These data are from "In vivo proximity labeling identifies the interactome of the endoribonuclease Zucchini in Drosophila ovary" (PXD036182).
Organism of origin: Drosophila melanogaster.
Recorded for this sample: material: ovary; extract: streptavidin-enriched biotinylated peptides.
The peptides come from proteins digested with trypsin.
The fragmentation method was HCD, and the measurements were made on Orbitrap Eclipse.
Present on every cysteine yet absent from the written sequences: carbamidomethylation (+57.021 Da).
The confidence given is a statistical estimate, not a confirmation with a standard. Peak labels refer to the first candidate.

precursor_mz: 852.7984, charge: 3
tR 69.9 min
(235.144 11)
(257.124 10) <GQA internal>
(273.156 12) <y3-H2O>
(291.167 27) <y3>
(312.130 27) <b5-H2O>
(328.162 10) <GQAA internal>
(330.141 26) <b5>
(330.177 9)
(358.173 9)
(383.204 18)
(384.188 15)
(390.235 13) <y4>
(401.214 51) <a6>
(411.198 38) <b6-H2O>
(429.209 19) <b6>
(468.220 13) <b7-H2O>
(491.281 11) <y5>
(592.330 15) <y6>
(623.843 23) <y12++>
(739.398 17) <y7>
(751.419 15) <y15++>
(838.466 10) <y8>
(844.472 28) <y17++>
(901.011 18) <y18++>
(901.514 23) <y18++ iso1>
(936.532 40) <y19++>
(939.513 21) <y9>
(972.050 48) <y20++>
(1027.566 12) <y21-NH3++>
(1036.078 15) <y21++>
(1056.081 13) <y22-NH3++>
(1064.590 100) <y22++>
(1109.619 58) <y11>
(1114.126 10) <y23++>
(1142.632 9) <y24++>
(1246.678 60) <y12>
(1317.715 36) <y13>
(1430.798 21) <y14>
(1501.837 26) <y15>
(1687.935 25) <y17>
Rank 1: AGSGGVGQAAISVALAHGLTVFTTVGSK
Conf.: 99%
Mods: none
Precursor error: +1.0 ppm
Bond coverage: 20 of 27
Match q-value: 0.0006
Precursor neutral mass: 2555.373 Da
Residues whose order the peaks leave open: A1-G4, S12-V13, G18-L19, G26-K28